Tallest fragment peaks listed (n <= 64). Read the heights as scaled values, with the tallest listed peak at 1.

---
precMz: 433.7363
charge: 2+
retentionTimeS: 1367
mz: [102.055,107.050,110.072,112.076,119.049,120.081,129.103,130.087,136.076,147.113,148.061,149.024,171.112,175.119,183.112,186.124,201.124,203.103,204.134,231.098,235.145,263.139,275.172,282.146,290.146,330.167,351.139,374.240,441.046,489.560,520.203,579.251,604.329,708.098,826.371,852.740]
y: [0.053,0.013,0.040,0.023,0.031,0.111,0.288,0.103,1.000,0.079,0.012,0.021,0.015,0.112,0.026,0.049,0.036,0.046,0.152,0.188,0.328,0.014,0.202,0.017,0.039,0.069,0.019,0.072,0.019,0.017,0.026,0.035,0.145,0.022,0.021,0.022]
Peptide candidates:
1. YVTEVAGK | high, 99%
Formula: C39H63N9O13
Theoretical neutral mass: 865.4545 Da
Precursor error: +4.1 ppm
Share of listed intensity explained: 83%
Backbone bonds with an ion: 5 of 7
Protein: 5'-nucleotidase, C-terminal domain protein (Modular protein) (FUT82_02800, A0A0B7GW18)
Residues: 287-294
Marked peaks: {"imm(E)": 102.055, "y1-H2O": 129.103, "y1-NH3": 130.087, "imm(Y)": 136.076, "y1": 147.113, "internal-VA": 171.112, "internal-VT-H2O": 183.112, "y2-H2O": 186.124, "internal-VT": 201.124, "internal-TE-CO": 203.103, "y2": 204.134, "internal-TE": 231.098, "a2": 235.145, "b2": 263.139, "y3": 275.172, "internal-VTE": 330.167, "y4": 374.240, "y6": 604.329}

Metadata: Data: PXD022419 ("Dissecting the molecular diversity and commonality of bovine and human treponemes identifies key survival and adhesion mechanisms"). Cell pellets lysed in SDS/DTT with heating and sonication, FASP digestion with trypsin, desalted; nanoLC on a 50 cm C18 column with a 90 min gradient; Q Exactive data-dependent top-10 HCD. Conditions of this sample: material: cell pellet. Cleaved with trypsin. The mass spectrometer was Q Exactive.